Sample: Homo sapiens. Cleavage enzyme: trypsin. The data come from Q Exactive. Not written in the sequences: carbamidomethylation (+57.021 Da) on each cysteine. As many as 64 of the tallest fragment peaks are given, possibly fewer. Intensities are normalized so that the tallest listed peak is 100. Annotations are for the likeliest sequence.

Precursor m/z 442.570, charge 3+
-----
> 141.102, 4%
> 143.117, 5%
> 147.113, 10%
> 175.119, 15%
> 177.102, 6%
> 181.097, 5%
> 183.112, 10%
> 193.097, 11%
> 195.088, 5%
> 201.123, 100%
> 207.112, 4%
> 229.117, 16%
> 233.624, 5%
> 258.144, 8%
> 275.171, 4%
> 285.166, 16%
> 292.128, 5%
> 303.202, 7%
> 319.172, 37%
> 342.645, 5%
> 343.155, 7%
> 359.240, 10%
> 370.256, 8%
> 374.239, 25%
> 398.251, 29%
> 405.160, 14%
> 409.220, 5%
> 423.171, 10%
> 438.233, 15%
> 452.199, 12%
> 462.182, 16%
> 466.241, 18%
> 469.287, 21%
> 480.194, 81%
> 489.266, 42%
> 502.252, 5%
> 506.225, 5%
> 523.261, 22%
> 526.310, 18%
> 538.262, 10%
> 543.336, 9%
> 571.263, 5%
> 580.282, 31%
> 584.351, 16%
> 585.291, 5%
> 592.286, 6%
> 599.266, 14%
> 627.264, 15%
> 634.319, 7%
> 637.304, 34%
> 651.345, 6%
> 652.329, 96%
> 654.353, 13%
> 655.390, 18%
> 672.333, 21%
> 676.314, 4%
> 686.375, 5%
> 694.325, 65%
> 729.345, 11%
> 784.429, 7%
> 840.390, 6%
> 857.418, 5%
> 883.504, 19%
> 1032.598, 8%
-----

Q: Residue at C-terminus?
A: That is lysine (K).

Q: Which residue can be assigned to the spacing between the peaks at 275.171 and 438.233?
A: The separation is 163.062, consistent with tyrosine (Y) at residue mass 163.063.

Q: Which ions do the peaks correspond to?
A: 147.113 y1 | 275.171 y2 | 438.233 y3 | 672.333 y5 | 857.418 y7 | 285.166 b2 | 398.251 b3 | 469.287 b4 | 526.310 b5 | 258.144 y2-NH3 | 840.390 y7-NH3 | 319.172 b6-NH3^2 | 370.256 a3

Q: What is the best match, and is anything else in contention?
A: RQLAGQSFYQK
Probability: 99%

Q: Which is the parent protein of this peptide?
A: Filamin-binding LIM protein 1 (FBLIM1, Q8WUP2), residues 216 to 226.

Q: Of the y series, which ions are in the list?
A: y1, y2, y3, y5 and y7.

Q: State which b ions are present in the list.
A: b2, b3, b4 and b5.

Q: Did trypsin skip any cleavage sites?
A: Yes: after R1 (1 in all).